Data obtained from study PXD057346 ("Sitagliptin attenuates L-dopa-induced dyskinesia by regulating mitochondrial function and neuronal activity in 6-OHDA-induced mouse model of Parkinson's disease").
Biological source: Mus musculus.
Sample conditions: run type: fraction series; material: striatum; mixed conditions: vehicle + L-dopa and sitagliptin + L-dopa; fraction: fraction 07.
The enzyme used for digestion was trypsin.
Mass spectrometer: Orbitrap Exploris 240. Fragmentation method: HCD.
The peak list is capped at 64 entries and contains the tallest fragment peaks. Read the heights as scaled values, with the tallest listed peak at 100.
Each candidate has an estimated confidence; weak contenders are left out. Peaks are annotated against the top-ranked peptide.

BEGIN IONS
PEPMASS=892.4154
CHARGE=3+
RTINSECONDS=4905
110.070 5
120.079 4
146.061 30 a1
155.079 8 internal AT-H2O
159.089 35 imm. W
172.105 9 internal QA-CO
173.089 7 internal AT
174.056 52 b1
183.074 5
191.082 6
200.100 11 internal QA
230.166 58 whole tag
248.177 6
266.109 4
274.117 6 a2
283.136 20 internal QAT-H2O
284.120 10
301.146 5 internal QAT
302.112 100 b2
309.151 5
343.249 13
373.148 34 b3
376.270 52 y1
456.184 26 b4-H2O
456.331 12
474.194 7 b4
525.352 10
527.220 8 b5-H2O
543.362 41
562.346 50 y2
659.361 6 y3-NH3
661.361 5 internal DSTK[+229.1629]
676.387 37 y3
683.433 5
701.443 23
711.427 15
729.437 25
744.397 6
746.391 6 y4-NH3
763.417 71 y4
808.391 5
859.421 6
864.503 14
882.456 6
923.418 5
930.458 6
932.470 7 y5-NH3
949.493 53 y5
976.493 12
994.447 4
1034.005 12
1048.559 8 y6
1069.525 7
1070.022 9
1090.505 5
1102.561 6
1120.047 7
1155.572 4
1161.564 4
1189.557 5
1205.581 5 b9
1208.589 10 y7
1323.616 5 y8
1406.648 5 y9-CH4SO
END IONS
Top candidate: [+42.0106]-MQATADSTK[+229.1629]M[+15.9949]DC[+57.0215]VWSNWK[+229.1629]
How sure: 99%
Mods: acetylation on the N-terminus, a TMT 6/10/11-plex tag on K9, oxidation on M10, carbamidomethylation on C12 and a TMT 6/10/11-plex tag on K18; Molecular formula: C109[13C]8H181N27[15N]2O36S3; Monoisotopic mass: 2674.2595 Da; Mass error: -13.1 ppm; Bonds covered: 13 of 17; Order taken from the database: A5-K9